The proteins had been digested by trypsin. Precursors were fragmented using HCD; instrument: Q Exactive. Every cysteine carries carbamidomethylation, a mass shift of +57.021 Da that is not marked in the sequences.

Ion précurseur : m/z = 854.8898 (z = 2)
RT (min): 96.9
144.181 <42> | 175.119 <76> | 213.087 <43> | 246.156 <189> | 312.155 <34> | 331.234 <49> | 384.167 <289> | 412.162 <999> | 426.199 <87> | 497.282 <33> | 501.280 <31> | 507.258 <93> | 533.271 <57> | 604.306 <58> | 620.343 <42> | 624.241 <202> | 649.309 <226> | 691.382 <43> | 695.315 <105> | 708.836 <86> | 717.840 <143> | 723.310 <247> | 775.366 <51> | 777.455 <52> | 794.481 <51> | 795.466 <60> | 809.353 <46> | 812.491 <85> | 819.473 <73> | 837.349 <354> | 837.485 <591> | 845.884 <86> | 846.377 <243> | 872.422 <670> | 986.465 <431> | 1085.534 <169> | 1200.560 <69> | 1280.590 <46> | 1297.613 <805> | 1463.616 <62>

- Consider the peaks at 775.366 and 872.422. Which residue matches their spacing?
  Observed difference: 97.056. Matching residue: proline (P). Residue mass: 97.053.

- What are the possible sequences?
  (-17.03)-QYHPDVNPGNASAEAR
Est. probability: 99%

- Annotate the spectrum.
  175.12	y1
213.09	internal PD
246.16	y2
312.16	internal PDV
384.17	a3
412.16	b3
426.20	internal PDVN
533.27	y5
604.31	y6
624.24	b5
649.31	y13++
695.32	a6
708.84	y14-H2O++
717.84	y14++
723.31	b6
775.37	y8
809.35	a7
837.35	b7
845.88	prec-H2O++
846.38	prec-NH3++
872.42	y9
986.47	y10
1085.53	y11
1200.56	y12
1280.59	y13-NH3
1297.61	y13
1463.62	b14

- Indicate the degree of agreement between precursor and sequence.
  The calculated m/z is 854.8873, so the error is +2.9 ppm.

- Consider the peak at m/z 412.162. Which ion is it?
  That peak, m/z 412.162, is b3: the first 3 residues (QYH), charge 1+.